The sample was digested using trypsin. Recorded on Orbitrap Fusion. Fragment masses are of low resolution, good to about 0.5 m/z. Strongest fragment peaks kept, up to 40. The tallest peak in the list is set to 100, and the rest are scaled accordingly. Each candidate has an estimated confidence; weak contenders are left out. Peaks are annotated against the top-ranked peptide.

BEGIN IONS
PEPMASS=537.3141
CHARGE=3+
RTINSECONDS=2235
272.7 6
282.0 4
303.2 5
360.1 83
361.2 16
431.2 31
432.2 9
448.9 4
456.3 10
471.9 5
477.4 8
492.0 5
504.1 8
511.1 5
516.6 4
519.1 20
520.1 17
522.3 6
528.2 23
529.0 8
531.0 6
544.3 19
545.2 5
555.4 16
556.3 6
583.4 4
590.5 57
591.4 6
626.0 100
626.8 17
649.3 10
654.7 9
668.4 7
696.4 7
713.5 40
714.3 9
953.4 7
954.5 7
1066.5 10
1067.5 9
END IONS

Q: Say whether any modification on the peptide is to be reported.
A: No reportable modification.

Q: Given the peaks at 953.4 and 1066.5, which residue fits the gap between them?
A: Gap 113.1: leucine or isoleucine (L/I), residue mass 113.1.

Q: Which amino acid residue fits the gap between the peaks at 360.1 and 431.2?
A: Gap: 71.1 | Match: alanine (A) | Residue mass: 71.0

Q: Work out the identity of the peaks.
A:
y(2): 303.2
y(3): 360.1
y(4): 431.2
y(5): 544.3
y(5) 2+: 272.7
y(9) 2+: 471.9
y(10) 2+: 528.2
y(13) 2+: 649.3
y(14) 2+: 713.5
b(5): 456.3
b(6): 555.4
b(7): 668.4
b(9) 2+: 448.9
b(10): 953.4
b(10) 2+: 477.4
b(11): 1066.5
b(12) 2+: 590.5
b(13) 2+: 626.0
b(14) 2+: 654.7
y(7)-H2O: 696.4
y(3) isotope: 361.2
y(4) isotope: 432.2
y(5) isotope: 545.2
b(6) isotope: 556.3

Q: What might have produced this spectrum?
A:
1. ALEAAVIDLGIIAGQR (0.99)

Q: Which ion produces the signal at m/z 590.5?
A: The signal at m/z 590.5 corresponds to b(12) 2+, namely the first 12 residues (ALEAAVIDLGII), charge 2+.

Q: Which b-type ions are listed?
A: b5, b6, b7, b9, b10, b11, b12, b13 and b14.

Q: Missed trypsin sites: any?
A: Missed sites: 0.

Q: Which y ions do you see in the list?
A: y2, y3, y4, y5, y9, y10, y13 and y14.